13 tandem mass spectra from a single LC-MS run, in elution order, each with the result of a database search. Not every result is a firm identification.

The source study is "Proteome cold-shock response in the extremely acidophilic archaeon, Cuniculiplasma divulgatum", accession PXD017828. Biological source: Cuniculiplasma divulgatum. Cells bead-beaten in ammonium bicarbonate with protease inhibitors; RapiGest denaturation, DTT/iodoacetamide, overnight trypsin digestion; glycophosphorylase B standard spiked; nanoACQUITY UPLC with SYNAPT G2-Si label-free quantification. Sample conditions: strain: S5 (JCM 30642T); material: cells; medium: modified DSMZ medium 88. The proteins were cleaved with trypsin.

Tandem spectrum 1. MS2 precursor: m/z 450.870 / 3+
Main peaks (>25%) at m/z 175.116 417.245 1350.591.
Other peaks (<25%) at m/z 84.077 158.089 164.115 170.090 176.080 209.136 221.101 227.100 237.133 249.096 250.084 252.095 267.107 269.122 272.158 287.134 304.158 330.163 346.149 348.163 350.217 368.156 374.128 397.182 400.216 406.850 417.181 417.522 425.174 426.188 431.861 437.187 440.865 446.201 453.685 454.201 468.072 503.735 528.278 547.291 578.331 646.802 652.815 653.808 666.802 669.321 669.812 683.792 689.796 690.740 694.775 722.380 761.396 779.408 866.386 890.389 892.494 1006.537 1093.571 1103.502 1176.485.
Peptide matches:
1. GGTEHVVSEIER plus a calcium ion in place of two protons (+37.947 Da), site not determined | 0.35
2. other | 0.65
Ion assignments: y(1) (175.12), y(2)-17 (287.13), y(2) (304.16), int. TEH (368.16), y(3)-17 (400.22), y(3) (417.25), int. GTEH (425.17), y(11)^3 (431.86), y(8)^2 (503.74), b(11) (1176.49), precursor (1350.59)

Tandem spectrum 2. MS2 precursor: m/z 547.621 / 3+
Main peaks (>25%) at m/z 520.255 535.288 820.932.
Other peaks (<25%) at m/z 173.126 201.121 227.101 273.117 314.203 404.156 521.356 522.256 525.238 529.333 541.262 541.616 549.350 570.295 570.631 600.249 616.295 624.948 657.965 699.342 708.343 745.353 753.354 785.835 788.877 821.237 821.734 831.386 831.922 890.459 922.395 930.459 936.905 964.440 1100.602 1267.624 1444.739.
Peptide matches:
1. PVTNEPIGTTEQNLK | 0.55
2. other | 0.45
Ion assignments: b(5) (541.26), precursor-18^3 (541.62), precursor^2 (820.93), y(8) (890.46), y(10) (1100.60), b(12) (1267.62), y(13) (1444.74)

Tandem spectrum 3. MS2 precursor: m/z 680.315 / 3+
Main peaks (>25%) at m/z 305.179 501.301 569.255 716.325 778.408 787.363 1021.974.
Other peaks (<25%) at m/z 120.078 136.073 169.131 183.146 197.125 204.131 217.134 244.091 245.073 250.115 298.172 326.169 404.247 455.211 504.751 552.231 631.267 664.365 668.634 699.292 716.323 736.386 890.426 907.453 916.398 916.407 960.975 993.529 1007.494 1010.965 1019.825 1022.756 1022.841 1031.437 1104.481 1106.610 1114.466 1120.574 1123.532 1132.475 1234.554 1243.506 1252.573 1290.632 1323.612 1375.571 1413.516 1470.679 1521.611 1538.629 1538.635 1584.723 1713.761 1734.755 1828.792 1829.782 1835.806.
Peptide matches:
1. PIDENFAEDTENYPVTGK | 0.99
PTMs: none
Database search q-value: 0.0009
Taxon: Cuniculiplasma divulgatum
Stretches of unproven order: P1-I2, G17-K18
Ion assignments: immonium Y (136.07), a(2) (183.15), y(2) (204.13), int. EN (244.09), a(3) (298.17), y(3) (305.18), b(3) (326.17), y(4) (404.25), b(4) (455.21), y(5) (501.30), y(9)^2 (504.75), b(5)-17 (552.23), b(5) (569.26), y(6) (664.37), b(6)-17 (699.29), b(6) (716.33), y(7) (778.41), b(7) (787.36), y(8)-17 (890.43), y(8) (907.45), b(8) (916.41), b(9) (1031.44), a(10) (1104.48), b(10)-18 (1114.47), y(10) (1123.53), b(10) (1132.48), y(11)-18 (1234.55), b(11)-18 (1243.51), y(11) (1252.57), y(12) (1323.61), b(12) (1375.57), y(13) (1470.68), b(13)-17 (1521.61), b(13) (1538.63), y(14) (1584.72), y(15) (1713.76), b(15) (1734.76), y(16) (1828.79), y(16) M+1 (1829.78), b(16) (1835.81)

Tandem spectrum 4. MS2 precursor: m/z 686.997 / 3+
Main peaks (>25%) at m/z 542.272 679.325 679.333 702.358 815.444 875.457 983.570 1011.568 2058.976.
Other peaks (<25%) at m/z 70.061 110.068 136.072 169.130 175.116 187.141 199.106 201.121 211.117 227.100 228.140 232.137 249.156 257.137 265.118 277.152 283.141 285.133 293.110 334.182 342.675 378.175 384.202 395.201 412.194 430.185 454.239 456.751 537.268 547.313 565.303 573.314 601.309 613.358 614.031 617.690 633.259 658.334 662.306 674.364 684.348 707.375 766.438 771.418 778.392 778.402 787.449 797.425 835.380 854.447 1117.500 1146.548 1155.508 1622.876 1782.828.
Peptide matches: none found

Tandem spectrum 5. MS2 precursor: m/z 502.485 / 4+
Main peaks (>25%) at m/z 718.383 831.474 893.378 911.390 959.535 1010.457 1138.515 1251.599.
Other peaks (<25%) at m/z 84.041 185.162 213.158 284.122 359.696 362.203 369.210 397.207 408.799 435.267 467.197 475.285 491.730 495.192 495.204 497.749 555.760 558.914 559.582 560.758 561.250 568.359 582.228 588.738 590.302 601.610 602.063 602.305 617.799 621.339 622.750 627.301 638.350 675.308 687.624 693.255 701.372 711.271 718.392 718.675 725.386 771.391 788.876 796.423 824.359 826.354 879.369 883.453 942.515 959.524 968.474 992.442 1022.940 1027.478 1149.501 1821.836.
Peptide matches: unassigned

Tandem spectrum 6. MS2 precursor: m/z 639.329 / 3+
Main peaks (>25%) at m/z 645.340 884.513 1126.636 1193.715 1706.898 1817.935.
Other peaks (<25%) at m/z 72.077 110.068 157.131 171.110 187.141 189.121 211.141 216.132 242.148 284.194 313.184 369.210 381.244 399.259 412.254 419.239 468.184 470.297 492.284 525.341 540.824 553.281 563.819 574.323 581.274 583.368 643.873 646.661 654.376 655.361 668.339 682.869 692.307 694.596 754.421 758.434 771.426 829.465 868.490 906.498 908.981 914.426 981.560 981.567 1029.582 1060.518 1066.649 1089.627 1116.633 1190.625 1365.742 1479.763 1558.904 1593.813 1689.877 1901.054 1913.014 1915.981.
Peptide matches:
1. NGGRDVYMVSGGVTKFTK | 0.25
2. LREN[+0.9840]GLDDIMAIATASPK | 0.10
3. other | 0.65
More than one sequence is compatible with the scan.
Ion assignments, taking the likeliest candidate: y(8)^2 (419.24), b(6)-18 (581.27), y(9)-18 (906.50), precursor (1915.98)

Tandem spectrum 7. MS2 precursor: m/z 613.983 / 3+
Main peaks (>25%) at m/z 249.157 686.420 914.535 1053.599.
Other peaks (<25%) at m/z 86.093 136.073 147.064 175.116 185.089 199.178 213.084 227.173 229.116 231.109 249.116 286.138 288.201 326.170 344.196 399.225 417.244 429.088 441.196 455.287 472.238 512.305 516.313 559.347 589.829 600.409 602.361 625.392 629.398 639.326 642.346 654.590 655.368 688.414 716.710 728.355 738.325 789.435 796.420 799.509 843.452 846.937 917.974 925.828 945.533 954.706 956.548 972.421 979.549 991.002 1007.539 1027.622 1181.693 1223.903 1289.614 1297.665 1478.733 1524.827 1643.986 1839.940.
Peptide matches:
1. FTLPDIGEGVTEGEIIK plus a sodium ion in place of a proton (+21.982 Da), site not determined | 0.40
2. other | 0.60
Ion assignments: b(2)-18 (231.11), b(3)-18 (344.20), y(5) (559.35), y(7) (789.44), y(15)^2 (796.42), y(16)^2 (846.94), y(9) (945.53), y(14) (1478.73), precursor (1839.94)

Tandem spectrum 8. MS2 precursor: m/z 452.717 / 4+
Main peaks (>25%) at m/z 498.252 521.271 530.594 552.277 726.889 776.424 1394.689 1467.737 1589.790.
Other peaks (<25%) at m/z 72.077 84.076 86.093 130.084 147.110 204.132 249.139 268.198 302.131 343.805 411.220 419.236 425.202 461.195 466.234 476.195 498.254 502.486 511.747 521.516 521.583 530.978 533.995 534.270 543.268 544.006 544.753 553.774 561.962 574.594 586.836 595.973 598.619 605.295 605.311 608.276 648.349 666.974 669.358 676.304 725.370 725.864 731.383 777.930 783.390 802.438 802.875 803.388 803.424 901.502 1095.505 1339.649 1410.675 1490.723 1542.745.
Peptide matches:
1. SMVDSIHVVAAVIEDGK with a calcium ion in place of two protons (+37.947 Da); the site is not settled | 0.25
2. other | 0.75
Ion assignments: y(1) (147.11), y(2) (204.13), y(3)-17 (302.13), y(15)^3 (530.59), y(5)-18 (543.27), y(7) (731.38), y(8) (802.44), b(15)^2 (802.88), y(9) (901.50), y(14) (1490.72), y(15) (1589.79)

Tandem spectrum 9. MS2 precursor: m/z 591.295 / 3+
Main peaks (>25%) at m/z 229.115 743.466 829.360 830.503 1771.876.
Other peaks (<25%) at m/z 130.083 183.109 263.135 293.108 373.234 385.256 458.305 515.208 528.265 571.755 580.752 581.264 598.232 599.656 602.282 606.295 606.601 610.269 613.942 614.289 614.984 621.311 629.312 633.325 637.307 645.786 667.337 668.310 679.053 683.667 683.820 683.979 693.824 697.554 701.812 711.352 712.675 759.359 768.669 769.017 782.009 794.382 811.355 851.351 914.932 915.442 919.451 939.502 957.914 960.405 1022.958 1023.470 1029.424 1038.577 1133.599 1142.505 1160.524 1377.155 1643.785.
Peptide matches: none found

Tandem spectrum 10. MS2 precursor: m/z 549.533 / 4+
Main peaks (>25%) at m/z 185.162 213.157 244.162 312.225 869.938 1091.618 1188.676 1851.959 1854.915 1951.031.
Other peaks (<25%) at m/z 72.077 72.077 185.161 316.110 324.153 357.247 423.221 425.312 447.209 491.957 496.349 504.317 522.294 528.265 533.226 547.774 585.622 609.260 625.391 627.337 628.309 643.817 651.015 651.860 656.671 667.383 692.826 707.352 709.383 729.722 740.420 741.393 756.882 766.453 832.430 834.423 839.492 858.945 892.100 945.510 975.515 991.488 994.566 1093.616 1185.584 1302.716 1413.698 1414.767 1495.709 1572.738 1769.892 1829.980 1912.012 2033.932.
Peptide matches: none found

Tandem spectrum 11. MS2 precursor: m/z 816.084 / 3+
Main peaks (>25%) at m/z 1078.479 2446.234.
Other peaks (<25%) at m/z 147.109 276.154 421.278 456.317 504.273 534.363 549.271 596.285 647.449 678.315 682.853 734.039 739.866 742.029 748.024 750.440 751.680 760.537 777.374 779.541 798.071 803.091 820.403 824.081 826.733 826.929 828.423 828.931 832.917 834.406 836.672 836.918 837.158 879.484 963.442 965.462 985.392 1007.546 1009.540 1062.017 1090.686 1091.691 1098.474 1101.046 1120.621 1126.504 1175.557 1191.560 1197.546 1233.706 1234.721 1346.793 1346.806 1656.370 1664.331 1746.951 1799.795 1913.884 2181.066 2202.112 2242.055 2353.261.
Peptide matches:
1. LIPPLIITDEQIDEGVEC[+57.0215]LEK plus a sodium ion in place of a proton (+21.982 Da), site not determined | 0.90
Taxon: Cuniculiplasma divulgatum
Ion assignments: y(2) (276.15), b(4) (421.28), b(5) (534.36), y(4) (549.27), b(6) (647.45), y(5) (678.32), b(7) (760.54), y(6) (777.37), y(7) (834.41), y(8) (963.44), y(18)^2 (1062.02), b(11) (1233.71), b(12) (1346.79), y(15) (1799.80), precursor (2446.23)

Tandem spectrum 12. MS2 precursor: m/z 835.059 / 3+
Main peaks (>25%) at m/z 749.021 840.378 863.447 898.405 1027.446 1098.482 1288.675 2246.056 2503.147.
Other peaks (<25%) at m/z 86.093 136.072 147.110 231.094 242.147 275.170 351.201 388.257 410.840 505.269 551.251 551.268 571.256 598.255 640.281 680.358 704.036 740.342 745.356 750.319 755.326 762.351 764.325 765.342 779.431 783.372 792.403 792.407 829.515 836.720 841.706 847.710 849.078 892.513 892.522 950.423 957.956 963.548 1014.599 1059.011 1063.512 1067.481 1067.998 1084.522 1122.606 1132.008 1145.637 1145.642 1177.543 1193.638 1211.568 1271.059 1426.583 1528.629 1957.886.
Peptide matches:
1. IQETLTDDNFPNTIAGAISWMK and a potassium ion in place of a proton (+37.956 Da), position not fixed by the fragments | 0.40
2. other | 0.60
Ion assignments: immonium L/I (86.09), y(1) (147.11), b(2) (242.15), y(4) (551.27), y(7) (792.41), y(8) (863.45), y(12) (1288.68), b(12) (1426.58), precursor (2503.15)

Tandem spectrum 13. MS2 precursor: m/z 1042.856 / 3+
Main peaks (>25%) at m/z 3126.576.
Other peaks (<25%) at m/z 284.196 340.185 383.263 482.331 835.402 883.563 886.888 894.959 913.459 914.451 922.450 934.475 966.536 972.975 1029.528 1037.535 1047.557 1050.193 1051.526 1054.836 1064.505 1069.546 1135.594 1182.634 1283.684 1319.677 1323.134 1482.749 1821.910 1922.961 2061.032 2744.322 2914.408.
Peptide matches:
1. VIAVVDEEDVLTPLEYGNTIVEIDTETK with a sodium ion in place of a proton (+21.982 Da) (unlocalised) | 0.40
2. other | 0.60
Ion assignments: b(3) (284.20), b(4) (383.26), b(5) (482.33), y(7) (835.40), y(16)-18^2 (913.46), y(16)^2 (922.45), y(8) (934.48), y(17)^2 (972.98), y(18)^2 (1029.53), y(9) (1047.56), b(10)-18 (1051.53), b(10) (1069.55), b(11) (1182.63), b(12) (1283.68), y(12) (1319.68), y(23)^2 (1323.13), y(13) (1482.75), y(24) (2744.32), y(26) (2914.41), precursor (3126.58)